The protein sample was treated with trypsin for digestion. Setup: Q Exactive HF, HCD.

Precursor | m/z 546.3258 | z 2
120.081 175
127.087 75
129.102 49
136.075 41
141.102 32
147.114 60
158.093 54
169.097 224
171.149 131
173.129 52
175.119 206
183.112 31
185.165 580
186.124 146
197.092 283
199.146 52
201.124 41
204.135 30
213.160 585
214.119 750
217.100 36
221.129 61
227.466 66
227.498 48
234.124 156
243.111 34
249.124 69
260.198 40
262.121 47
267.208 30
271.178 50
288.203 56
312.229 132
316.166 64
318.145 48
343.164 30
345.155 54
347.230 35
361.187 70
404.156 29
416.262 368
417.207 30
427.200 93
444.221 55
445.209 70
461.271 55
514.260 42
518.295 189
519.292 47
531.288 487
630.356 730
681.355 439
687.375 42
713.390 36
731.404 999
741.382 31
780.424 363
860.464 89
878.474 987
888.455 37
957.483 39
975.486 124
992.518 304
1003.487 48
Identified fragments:
  147.11 y(1) +K
  260.20 y(2) +I
  347.23 y(3) +S
  461.27 y(5) +GG
  518.30 y(6) +G
  681.36 y(7) +Y
  780.42 y(8) +V
  213.16 b(2) +VL
  312.23 b(3) +V
  129.10 y(1)-H2O
  185.17 a(2)
  136.08 Imm-Y
Best hit: VLVVYGGGSIK 99%
PTMs: none
Chemical formula: C51H86N12O14
Calculated mass: 1090.6386 Da
Error: -1.5 ppm
Intensity explained: 25%
Backbone bonds with an ion: 8 of 10
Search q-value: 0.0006
Order not fixed by the main ion series: V1-L2